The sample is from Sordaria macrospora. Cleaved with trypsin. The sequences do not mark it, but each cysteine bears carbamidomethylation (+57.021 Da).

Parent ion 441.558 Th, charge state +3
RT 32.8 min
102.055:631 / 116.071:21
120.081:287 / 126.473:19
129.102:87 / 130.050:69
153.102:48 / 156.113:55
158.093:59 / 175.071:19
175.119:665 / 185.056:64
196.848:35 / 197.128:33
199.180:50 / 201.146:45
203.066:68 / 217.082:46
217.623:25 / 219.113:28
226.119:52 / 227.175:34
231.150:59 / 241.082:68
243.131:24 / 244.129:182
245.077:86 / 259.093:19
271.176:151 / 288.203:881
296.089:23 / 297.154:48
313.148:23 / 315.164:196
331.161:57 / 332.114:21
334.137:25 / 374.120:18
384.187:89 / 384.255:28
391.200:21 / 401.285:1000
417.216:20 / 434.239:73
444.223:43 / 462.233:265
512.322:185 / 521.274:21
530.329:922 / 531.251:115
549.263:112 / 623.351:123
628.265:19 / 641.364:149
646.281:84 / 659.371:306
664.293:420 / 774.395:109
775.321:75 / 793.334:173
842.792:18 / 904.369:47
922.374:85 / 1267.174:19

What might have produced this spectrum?
KDAFSDEEIIR
Estimated confidence: 0.99

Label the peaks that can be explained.
y1 175.119 | y2 288.203 | y3 401.285 | y3^2 201.146 | y4 530.329 | y5 659.371 | y6 774.395 | b2 244.129 | b3 315.164 | b4 462.233 | b5 549.263 | b6 664.293 | b7 793.334 | b8 922.374 | y1-NH3 158.093 | y2-NH3 271.176 | y3-NH3 384.255 | y4-H2O 512.322 | y5-H2O 641.364 | b2-H2O 226.119 | b3-H2O 297.154 | b4-H2O 444.223 | b5-H2O 531.251 | b6-H2O 646.281 | b7-H2O 775.321 | b8-H2O 904.369 | a4 434.239 | a5 521.274 | internal SD-CO 175.071 | internal SD-H2O 185.056 | internal II-CO 199.180 | internal SD 203.066 | internal DE-CO 217.082 | internal AF 219.113 | internal II 227.175 | internal EE-H2O 241.082 | internal EI 243.131 | internal DE 245.077 | internal EE 259.093 | internal DAF 334.137 | internal DEE 374.120 | Imm-E 102.055 | Imm-F 120.081

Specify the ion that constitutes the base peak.
The peak at m/z 401.285 is assigned to y3, which represents the last 3 residues (IIR), charge 1+.